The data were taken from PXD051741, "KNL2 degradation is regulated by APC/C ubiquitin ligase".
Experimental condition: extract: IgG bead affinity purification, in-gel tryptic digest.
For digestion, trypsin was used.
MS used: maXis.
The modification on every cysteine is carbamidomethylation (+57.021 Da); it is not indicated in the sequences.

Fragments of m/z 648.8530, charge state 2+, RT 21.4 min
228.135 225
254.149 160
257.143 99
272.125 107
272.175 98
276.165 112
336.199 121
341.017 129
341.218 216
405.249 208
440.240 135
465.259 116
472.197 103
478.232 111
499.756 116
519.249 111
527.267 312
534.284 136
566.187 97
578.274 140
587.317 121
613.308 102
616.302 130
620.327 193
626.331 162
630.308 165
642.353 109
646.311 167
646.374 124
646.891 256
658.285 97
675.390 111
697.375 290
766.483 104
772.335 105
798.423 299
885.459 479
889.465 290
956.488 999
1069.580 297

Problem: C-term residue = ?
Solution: Arginine (R)

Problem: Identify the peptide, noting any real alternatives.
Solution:
1. NLIASTAVSHQR | 0.99

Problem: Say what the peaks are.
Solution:
  440.240 y3
  527.267 y4
  626.331 y5
  697.375 y6
  798.423 y7
  885.459 y8
  956.488 y9
  1069.580 y10
  228.135 b2
  341.218 b3

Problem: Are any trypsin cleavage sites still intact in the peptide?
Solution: No missed cleavages.

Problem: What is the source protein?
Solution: 4-coumarate--CoA ligase-like 9 (4CLL9, Q84P23), residues 228 to 239; number of other genes with the same peptide: 3.